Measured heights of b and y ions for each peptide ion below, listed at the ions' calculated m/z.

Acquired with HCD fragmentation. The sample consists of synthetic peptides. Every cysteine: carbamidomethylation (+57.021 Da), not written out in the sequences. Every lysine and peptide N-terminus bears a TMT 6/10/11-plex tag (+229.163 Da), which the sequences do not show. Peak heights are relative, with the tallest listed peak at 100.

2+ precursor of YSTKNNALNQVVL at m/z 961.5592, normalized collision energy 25
(393.234,2) (b1),(583.832,1) (b6++),(619.351,3) (b7++),(675.893,7) (b8++),(732.914,9) (b9++),(796.943,49) (b10++)
(846.478,100) (b11++),(896.012,83) (b12++),(938.571,1) (b4),(1350.778,2) (b8),(1464.821,1) (b9)

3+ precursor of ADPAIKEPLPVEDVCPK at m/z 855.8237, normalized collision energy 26
(301.207,8) (b1),(376.276,8) (y1),(416.234,88) (b2),(473.328,36) (y2),(527.837,12) (b6++),(586.813,12) (y8++)
(592.358,52) (b7++),(633.359,16) (y3),(640.884,8) (b8++),(697.426,100) (b9++),(732.428,24) (y4),(795.487,12) (b11++)
(847.455,12) (y5),(860.008,12) (b12++),(917.522,40) (b13++),(935.031,8) (y12++),(967.056,12) (b14++),(976.497,8) (y6)
(1047.071,16) (b15++),(1075.618,84) (y15++),(1133.132,4) (y16++),(1172.618,36) (y8),(1183.709,4) (b7),(1382.755,12) (y10)
(1393.846,4) (b9)

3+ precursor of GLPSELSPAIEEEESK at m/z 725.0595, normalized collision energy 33
(376.276,56) (y1),(400.276,30) (b2),(463.308,77) (y2),(584.361,13) (b4),(592.350,49) (y3),(630.830,6) (y9++)
(713.403,81) (b5),(721.393,54) (y4),(826.487,57) (b6),(850.436,41) (y5),(913.519,100) (b7),(979.478,49) (y6)
(1081.609,28) (b9),(1092.562,15) (y7),(1163.599,4) (y8),(1194.693,5) (b10),(1260.652,11) (y9)